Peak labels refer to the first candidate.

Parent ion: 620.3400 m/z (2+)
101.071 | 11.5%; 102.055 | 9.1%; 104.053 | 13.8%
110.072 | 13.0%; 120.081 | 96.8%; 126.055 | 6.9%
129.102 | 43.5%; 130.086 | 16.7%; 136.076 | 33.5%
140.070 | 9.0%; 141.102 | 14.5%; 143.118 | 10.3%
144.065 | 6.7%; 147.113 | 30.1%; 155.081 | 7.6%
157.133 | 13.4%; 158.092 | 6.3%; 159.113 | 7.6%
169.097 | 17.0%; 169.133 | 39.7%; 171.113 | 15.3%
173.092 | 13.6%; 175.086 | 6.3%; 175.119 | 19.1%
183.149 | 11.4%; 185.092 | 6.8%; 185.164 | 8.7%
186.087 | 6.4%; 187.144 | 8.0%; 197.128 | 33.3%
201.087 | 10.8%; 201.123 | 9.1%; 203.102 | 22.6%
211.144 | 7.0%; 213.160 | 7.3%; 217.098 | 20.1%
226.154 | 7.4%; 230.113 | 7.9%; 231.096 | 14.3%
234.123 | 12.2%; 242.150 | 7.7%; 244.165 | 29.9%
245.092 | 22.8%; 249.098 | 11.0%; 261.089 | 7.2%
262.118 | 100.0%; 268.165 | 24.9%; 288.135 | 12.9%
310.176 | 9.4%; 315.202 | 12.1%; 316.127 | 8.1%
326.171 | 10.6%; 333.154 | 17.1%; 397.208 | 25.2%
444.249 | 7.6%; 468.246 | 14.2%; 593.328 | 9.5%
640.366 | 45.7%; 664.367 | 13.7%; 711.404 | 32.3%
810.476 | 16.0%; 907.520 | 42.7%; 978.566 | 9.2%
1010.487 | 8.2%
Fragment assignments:
147.11: y1 +K
244.17: y2 +P
315.20: y3 +A
444.25: y4 +E
640.37: y6 +PV
711.40: y7 +A
810.48: y8 +V
907.52: y9 +P
978.57: y10 +A
262.12: b2 +FN
333.15: b3 +A
129.10: y1-H2O
130.09: y1-NH3
226.15: y2-H2O
245.09: b2-NH3
316.13: b3-NH3
234.12: a2
141.10: AP-CO internal
143.12: VA-CO internal
158.09: NA-CO internal
169.10: AP internal
169.13: PV-CO internal
171.11: VA internal
173.09: EA-CO internal
186.09: NA internal
197.13: PV internal
201.09: EA internal
268.17: APV internal
326.17: PVE internal
397.21: APVE internal
593.33: PVAPVE internal
102.06: immonium E
120.08: immonium F
Suggested sequence: FNAPVAPVEAPK - 0.99
Modifications: none
Mass error: -0.4 ppm
Explained intensity: 69%
Bonds covered: 9 of 11
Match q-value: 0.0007
Observed mass: 1238.665 Da

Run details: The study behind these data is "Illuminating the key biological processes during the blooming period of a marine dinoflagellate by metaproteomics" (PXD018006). The sample material stems from Prorocentrum donghaiense. Conditions of this sample: material: cells (field phytoplankton); setting: coastal sea, dinoflagellate bloom area; extract: tryptic peptides, high-pH reversed-phase fraction. Proteins were subjected to digestion with trypsin. These are HCD spectra acquired on Q Exactive HF.